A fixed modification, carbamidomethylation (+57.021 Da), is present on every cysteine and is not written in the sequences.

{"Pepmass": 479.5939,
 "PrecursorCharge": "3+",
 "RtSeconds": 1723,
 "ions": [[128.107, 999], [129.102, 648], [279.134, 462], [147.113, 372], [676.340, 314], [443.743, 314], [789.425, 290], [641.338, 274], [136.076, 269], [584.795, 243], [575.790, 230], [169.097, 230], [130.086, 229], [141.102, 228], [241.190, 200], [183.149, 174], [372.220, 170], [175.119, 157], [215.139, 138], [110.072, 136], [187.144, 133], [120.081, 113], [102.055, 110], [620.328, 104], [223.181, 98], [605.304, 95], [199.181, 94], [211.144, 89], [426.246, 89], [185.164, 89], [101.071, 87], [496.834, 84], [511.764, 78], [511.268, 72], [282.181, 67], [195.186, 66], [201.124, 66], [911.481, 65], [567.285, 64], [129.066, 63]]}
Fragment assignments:
147.113	y1
620.328	y5
911.481	y7
584.795	y9++
641.338	y10++
129.102	y1-H2O
130.086	y1-NH3
511.268	y8-H2O++
511.764	y8-NH3++
575.790	y9-H2O++
128.107	a1
241.190	a2
101.071	imm Q
102.055	imm E
136.076	imm Y
Peptide matches:
1. (ac)-LLEQYKEESKK	0.99
Calculated mass: 1435.7559 Da; Intensity explained: 51%; Protein match: Heterogeneous nuclear ribonucleoprotein U (HNRNPU, Q00839); Order not shown by the fragments: E3-Q4, Y5-K6, E7-K10

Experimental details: Taxon: Homo sapiens. The sample: tag: FLAG. Cleavage enzyme: trypsin. Fragment ions were generated by HCD.